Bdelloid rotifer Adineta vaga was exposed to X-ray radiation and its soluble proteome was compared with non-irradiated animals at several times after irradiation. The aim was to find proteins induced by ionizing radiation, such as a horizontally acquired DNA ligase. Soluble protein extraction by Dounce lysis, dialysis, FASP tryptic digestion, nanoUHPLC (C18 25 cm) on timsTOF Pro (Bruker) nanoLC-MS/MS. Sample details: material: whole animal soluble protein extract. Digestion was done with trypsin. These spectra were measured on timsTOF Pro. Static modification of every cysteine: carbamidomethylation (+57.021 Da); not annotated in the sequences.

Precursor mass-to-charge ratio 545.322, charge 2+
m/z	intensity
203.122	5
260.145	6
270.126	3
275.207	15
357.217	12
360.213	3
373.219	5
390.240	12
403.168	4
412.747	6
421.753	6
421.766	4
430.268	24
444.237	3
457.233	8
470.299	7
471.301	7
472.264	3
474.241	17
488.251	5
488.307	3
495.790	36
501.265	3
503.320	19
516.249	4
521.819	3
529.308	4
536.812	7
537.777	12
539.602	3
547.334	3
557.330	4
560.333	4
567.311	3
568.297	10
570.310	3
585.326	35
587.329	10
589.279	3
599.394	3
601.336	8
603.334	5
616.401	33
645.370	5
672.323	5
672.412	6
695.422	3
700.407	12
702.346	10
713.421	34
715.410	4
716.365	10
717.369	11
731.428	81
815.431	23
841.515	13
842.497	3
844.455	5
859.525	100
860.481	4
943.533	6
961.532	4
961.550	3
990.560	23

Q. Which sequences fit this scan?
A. VMKDILDKK
Confidence: 99%

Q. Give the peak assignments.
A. 275.207 is y2 | 390.240 is y3 | 503.320 is y4 | 616.401 is y5 | 731.428 is y6 | 859.525 is y7 | 430.268 is y7^2 | 990.560 is y8 | 495.790 is y8^2 | 474.241 is b4 | 587.329 is b5 | 700.407 is b6 | 815.431 is b7 | 943.533 is b8 | 472.264 is b8^2 | 713.421 is y6-18 | 357.217 is y6-18^2 | 841.515 is y7-18 | 842.497 is y7-17 | 421.753 is y7-17^2 | 203.122 is a2 | 672.412 is a6 | 536.812 is prec-17^2 | 260.145 is int. MK | 457.233 is int. DILD | 470.299 is int. KDIL | 488.251 is int. MKDI

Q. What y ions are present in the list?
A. y2, y3, y4, y5, y6, y7 and y8.

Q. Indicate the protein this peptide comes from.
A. Hsp82 (B3G402), residues 568 to 576; it is shared, with other genes numbering 10.

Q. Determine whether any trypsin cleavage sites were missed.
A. It contains 2, located after K3 and K8.

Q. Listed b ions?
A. b4, b5, b6, b7 and b8.